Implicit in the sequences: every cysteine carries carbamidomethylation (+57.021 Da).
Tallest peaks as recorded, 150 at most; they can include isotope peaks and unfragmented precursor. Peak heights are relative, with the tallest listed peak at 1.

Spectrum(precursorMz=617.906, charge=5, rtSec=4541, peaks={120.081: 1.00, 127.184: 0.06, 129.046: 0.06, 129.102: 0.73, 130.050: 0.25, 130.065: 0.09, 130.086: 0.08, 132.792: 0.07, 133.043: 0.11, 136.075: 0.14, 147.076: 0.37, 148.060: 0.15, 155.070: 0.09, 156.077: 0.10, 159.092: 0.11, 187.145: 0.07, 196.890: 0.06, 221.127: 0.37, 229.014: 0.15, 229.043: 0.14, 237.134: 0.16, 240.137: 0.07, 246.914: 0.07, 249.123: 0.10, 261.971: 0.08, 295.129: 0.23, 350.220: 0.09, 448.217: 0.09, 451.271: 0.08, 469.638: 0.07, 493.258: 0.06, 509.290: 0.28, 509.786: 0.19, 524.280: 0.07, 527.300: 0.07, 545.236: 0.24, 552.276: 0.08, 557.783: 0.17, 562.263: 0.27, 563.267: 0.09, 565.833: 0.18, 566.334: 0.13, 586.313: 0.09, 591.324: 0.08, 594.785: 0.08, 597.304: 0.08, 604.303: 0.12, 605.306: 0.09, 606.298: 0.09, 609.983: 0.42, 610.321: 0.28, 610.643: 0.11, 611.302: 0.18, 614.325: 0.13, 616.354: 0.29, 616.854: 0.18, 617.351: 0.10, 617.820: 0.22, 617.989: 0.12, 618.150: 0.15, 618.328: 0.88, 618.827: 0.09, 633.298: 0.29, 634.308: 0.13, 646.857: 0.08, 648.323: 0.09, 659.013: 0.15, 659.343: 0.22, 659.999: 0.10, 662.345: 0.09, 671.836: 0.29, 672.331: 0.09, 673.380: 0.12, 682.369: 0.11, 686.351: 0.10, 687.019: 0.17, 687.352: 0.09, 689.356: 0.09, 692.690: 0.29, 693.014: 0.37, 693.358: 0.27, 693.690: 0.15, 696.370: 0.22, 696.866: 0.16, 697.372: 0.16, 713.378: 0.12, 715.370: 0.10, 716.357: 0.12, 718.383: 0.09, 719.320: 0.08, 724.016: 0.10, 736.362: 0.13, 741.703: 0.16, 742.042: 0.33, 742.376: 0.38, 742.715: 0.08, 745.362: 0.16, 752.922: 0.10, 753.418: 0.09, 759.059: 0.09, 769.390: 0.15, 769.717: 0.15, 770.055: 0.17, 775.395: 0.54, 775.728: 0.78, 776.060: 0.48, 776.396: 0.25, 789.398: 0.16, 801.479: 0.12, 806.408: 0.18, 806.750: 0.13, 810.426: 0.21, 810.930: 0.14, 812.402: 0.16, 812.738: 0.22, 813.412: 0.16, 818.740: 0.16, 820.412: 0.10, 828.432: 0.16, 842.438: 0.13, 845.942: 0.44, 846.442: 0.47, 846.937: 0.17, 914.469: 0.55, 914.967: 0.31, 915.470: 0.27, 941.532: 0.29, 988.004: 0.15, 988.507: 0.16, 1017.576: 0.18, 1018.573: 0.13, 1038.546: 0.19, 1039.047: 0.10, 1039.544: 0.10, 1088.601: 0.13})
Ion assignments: immonium F 120.081; y19 3+ 13C 775.728; y1-H2O 129.102; y15 2+ 914.469; y19 3+ 775.395; y19 3+ 13C2 776.060; y14 2+ 13C 846.442; y14 2+ 845.942; y15 3+ 609.983; y18 3+ 13C2 742.376; y18 3+ 13C 742.042; y15 2+ 13C 914.967; y17 3+ 692.690; b5 633.298; y8 2+ 509.290; y15 3+ 13C 610.321; b4 562.263; y15 2+ 13C2 915.470; y19 3+ 13C3 776.396; b4-NH3 545.236; y11 2+ 696.370; y16 3+ 13C 659.343; y13 2+ 810.426; y17 2+ 1038.546; y9 2+ 565.833; y8 1017.576; y14 2+ 13C2 846.937; y16 2+ 13C 988.507; y11 2+ 13C2 697.372; y11 2+ 13C 696.866; y18 3+ 741.703; y16 3+ 659.013; y16 2+ 988.004; y13 2+ 13C 810.930; b5 13C 634.308; y8 13C 1018.573; y9 2+ 13C 566.334; y6 801.479; immonium C(cam) 133.043; y17 2+ 13C 1039.047; y12 2+ 752.922; y17 2+ 13C2 1039.544; b3 448.217; b4 13C 563.267; y12 2+ 13C 753.418; a5 605.306; y1-NH3 130.086; b18 3+ 719.320; y18 3+ 13C3 742.715
Match: K(carb)EFNAETFTFHADICTLSEKERQIK [40%]; alternatively (carb)-KEFNAETFTFHADICTLSEKERQIK [25%]
Measured neutral mass: 3084.494 Da

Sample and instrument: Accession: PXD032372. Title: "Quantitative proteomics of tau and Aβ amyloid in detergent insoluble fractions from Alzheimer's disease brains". Species sampled: Homo sapiens. Recorded for this sample: material: frontal cortex; clinical group: Alzheimer's disease. The digest was prepared with Lys-N. Spectra were recorded on Orbitrap Eclipse using HCD fragmentation.